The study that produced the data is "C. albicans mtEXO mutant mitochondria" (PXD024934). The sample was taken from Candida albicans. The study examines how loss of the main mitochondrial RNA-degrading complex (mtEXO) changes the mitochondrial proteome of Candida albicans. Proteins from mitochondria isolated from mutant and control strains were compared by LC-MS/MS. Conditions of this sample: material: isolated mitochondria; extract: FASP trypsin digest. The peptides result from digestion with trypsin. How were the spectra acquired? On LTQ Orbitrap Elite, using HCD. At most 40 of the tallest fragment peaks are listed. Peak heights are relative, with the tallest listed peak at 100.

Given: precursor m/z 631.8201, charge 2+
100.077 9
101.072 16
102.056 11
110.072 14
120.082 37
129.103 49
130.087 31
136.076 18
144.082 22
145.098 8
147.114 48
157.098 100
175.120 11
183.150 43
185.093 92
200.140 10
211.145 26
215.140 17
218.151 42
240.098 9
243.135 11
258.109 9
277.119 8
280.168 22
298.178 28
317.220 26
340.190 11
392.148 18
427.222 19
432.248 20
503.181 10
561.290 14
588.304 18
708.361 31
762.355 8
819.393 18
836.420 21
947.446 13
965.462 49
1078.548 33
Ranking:
- SPLEQFEDVAK (almost certain)
Modifications: none
Chemical formula: C56H87N13O20
Calculated mass: 1261.6190 Da
Error: +5.2 ppm
Protein: Erv29p (ERV29, Q5AMR7)
Location: 34-44
Protein's organism: Candida albicans
Residues whose order the peaks leave open: none
Fragment annotation:
a2	157.098
b2	185.093
y8	965.462
y1-H2O	129.103
y1	147.114
int(PL-CO)	183.150
y2	218.151
imm(F)	120.082
y9	1078.548
y6	708.361
y1-NH3	130.087
b3	298.178
y3	317.220
int(PL)	211.145
b3-H2O	280.168
y7	836.420
y4	432.248
b4	427.222
int(FED)	392.148
y10^2+	588.304
y7-NH3	819.393
int(LE-CO)	215.140
imm(Q)	101.072
y5	561.290
y8-H2O	947.446
int(LE)	243.135
imm(E)	102.056
int(PLE)	340.190
y2-H2O	200.140
int(EQ)	258.109
int(EQ-H2O)	240.098
int(FE)	277.119